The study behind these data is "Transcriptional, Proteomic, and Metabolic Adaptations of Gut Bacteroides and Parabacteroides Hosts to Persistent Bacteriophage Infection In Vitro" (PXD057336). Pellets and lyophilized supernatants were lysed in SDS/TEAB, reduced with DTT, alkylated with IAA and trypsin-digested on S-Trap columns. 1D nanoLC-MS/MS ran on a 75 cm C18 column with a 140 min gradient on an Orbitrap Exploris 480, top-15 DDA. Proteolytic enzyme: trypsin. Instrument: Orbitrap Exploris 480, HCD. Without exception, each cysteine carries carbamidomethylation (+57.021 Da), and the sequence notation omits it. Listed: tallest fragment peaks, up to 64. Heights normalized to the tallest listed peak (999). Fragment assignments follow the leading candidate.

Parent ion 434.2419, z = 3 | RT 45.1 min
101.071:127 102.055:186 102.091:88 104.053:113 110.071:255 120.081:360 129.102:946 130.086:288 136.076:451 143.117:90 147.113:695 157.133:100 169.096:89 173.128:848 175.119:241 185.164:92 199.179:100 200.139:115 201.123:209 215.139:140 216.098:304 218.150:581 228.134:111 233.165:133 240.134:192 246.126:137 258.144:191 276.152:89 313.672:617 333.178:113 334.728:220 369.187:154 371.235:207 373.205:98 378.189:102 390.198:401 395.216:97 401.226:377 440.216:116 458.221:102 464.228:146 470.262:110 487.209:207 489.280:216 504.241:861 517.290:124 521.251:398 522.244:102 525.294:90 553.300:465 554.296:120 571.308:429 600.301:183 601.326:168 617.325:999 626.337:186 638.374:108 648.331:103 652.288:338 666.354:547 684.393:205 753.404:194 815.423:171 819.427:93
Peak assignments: 617.325 y6 | 129.102 y1-H2O | 504.241 y5 | 147.113 y1 | 553.300 b5-H2O | 571.308 b5 | 390.198 y4 | 130.086 y1-NH3 | 487.209 y5-NH3 | 684.393 b6 | 240.134 b2-H2O | 258.144 b2 | 102.055 a1 | 600.301 y6-NH3 | 440.216 b4-H2O | 333.178 y3 | 458.221 b4 | 276.152 y2
Likeliest peptide: EKAELILNGGEK
Match probability: 0.99
Competing matches: none in contention
Modified residues: none | Formula: C56H97N15O20 | Backbone bonds with an ion: 9 of 11 | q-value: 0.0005 | Stretches of unproven order: E1-K2, A3-E4